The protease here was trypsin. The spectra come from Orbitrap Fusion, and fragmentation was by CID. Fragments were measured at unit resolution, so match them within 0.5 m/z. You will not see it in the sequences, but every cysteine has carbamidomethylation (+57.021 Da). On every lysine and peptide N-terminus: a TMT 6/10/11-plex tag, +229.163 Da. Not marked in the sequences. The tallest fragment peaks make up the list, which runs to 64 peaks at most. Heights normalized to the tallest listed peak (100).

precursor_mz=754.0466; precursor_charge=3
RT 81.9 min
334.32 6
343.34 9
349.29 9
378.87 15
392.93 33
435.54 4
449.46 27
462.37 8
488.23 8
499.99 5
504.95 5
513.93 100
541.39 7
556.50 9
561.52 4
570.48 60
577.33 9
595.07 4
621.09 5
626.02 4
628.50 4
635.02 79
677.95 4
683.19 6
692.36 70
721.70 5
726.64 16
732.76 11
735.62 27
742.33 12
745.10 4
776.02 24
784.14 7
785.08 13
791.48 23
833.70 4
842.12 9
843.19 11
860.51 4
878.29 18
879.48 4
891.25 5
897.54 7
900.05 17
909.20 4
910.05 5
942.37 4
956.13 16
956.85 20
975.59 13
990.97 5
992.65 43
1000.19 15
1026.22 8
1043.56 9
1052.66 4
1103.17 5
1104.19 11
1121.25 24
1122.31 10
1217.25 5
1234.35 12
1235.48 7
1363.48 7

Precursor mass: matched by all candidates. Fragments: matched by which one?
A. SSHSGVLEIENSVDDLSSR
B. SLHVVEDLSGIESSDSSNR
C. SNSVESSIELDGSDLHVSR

A, which is SSHSGVLEIENSVDDLSSR. Matched b and y ion counts: 30 for A, 6 for B and 5 for C.

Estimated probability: 99%
Fragment annotation:
349.29 → y3
462.37 → y4
577.33 → y5
692.36 → y6
791.48 → y7
878.29 → y8
992.65 → y9
1121.25 → y10
1234.35 → y11
1363.48 → y12
541.39 → b3
343.34 → b5 2+
392.93 → b6 2+
897.54 → b7
449.46 → b7 2+
513.93 → b8 2+
570.48 → b9 2+
635.02 → b10 2+
735.62 → b12 2+
785.08 → b13 2+
900.05 → b15 2+
956.85 → b16 2+
1000.19 → b17 2+
1043.56 → b18 2+
776.02 → b13-H2O 2+
990.97 → b17-H2O 2+
1122.31 → y10 isotope
1235.48 → y11 isotope